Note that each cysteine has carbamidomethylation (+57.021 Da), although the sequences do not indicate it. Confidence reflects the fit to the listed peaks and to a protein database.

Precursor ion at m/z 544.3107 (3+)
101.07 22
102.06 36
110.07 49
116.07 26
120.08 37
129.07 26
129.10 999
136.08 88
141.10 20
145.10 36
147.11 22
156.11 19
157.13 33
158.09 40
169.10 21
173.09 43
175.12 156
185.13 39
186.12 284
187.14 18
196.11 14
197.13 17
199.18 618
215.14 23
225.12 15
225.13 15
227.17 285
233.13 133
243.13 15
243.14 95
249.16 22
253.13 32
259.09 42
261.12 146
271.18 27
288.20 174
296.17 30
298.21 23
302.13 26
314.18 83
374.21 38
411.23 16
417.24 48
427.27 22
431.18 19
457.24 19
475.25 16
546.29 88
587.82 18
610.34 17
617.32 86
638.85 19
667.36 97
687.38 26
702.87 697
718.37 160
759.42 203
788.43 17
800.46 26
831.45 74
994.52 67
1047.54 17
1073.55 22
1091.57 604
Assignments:
mz,ion
101.07,internal AG-28
102.06,immonium E
129.07,internal AG
136.08,immonium Y
145.10,internal TA-28
157.13,internal LA-28
158.09,y1-17
173.09,internal TA
175.12,y1
185.13,internal LA
186.12,internal GK
187.14,internal IT-28
197.13,internal IT-18
199.18,a2
215.14,internal IT
225.12,internal EI-18
227.17,b2
233.13,internal PY-28
243.13,internal EI
243.14,internal GGK
259.09,internal EE
261.12,internal PY
271.18,y2-17
288.20,y2
298.21,b3
302.13,internal TAE
314.18,internal AGGK
374.21,internal PYI
417.24,y3
431.18,internal TAEE
475.25,internal PYIT
546.29,y4
610.34,y10(2+)
617.32,y5
638.85,y11(2+)
667.36,y12(2+)
702.87,y13(2+)
718.37,y6
759.42,y14(2+)
800.46,b8
831.45,y7
994.52,y8
1073.55,y9-18
1091.57,y9
Top hit: ILAGGKPYITAEEIR, confident
Modifications: none; Theoretical neutral mass: 1629.9090 Da; Matched intensity: 77%; Bond coverage: 14 of 14; Source protein: Alpha-actinin, sarcomeric (Bma-atn-1, A0A4E9FQY1); Protein positions: 863-877; Stretches of unproven order: none

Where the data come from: Species sampled: Brugia malayi. The sample: material: whole worms; time: adult male; treatment: PNGase F deglycosylation in 18O water; extract: total tryptic peptides (no enrichment). Protein digestion was performed with trypsin. Which instrument? Q Exactive.